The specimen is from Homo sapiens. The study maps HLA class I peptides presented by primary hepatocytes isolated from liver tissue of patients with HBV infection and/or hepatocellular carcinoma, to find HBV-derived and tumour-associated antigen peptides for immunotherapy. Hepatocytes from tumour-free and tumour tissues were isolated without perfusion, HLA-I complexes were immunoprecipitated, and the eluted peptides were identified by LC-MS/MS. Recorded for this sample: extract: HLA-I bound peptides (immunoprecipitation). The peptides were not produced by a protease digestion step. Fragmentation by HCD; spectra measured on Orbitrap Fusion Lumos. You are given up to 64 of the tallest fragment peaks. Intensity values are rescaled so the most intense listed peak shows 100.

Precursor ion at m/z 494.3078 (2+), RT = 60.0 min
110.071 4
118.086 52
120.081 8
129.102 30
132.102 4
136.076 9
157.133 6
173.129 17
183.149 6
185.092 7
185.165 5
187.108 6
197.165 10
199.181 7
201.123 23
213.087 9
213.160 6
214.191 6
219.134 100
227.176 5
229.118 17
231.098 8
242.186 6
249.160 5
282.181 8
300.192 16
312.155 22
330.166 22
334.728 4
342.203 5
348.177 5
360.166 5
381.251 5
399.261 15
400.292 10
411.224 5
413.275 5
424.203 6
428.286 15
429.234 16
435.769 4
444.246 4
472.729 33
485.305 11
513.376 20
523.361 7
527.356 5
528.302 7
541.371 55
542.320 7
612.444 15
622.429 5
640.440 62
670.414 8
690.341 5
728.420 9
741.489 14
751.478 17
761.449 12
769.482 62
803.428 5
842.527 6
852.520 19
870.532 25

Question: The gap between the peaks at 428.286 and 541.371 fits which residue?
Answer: Subtraction gives 113.085, which matches the residue mass of leucine or isoleucine (L/I) (113.084).

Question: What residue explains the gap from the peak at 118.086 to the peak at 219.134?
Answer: Observed 101.048, residue mass 101.048, matched to threonine (T).

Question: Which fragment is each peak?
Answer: 118.09 -> y1, 219.13 -> y2, 348.18 -> y3, 242.19 -> b2, 428.29 -> b4, 541.37 -> b5, 640.44 -> b6, 769.48 -> b7, 870.53 -> b8, 435.77 -> b8²⁺, 201.12 -> y2-H2O, 330.17 -> y3-H2O, 429.23 -> y4-H2O, 542.32 -> y5-H2O, 728.42 -> y7-H2O, 523.36 -> b5-H2O, 622.43 -> b6-H2O, 751.48 -> b7-H2O, 852.52 -> b8-H2O, 214.19 -> a2, 400.29 -> a4, 513.38 -> a5, 612.44 -> a6, 741.49 -> a7, 485.31 -> precursor-H2O²⁺, 185.17 -> int VI-CO, 187.11 -> int SV, 213.09 -> int ET-H2O, 213.16 -> int VI, 229.12 -> int VE, 231.10 -> int ET, 282.18 -> int ISV-H2O, 300.19 -> int ISV, 342.20 -> int IVE, 399.26 -> int SVIV, 413.28 -> int ISVI

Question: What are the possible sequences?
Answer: KISVIVETV
Estimated confidence: confident, 99%
Next best: none

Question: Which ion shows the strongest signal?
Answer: At m/z 219.134: y2, corresponding to the last 2 residues (TV), charge 1+.

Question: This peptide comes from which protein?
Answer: Dolichyl-diphosphooligosaccharide--protein glycosyltransferase subunit 1 (RPN1, P04843), residues 126 to 134.

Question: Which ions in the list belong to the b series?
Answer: b2, b4, b5, b6, b7 and b8.